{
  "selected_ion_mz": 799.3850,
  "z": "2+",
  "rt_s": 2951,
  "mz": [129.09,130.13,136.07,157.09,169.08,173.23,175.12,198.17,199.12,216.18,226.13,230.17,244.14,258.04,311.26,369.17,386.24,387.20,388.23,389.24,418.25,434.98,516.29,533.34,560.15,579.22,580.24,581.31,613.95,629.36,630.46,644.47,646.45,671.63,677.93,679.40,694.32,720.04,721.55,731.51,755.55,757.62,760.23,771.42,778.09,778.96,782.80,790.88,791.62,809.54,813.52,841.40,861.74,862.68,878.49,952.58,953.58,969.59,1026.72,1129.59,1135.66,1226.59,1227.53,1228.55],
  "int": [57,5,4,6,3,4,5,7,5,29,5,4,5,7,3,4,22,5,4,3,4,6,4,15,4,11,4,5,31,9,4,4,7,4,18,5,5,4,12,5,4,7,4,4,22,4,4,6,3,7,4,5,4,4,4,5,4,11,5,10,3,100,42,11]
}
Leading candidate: [+43.0058]-LSKPC[+57.0215]C[+57.0215]YIFPGGR (probable, 85%); alternatively another sequence or form (outside chance, 15%)
Mods: carbamylation on the N-terminus, carbamidomethylation on C5 and carbamidomethylation on C6 | Precursor mass error: +0.8 ppm | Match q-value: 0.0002 | Neutral mass: 1596.755 Da | Order taken from the database: P10-G12
Identified fragments:
ion	m/z
y10	1226.59
a1	129.09
y10 isotope	1227.53
y10²⁺	613.95
a2	216.18
y4	386.24
y11²⁺	677.93
y5	533.34
y12²⁺	721.55
y8	969.59
y9	1129.59
b5	629.36
y7	809.54
y6	646.45
b2-H2O	226.13
y1	175.12
y4 isotope	387.20
b2	244.14
Y immonium	136.07
y5-NH3	516.29
y4-NH3	369.17
b5 isotope	630.46
b6-H2O	771.42

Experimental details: The specimen is from Mus musculus. The digest was prepared with trypsin. Acquired on Orbitrap Fusion ETD with HCD. Low-resolution MS/MS; allow 0.5 m/z on fragment masses.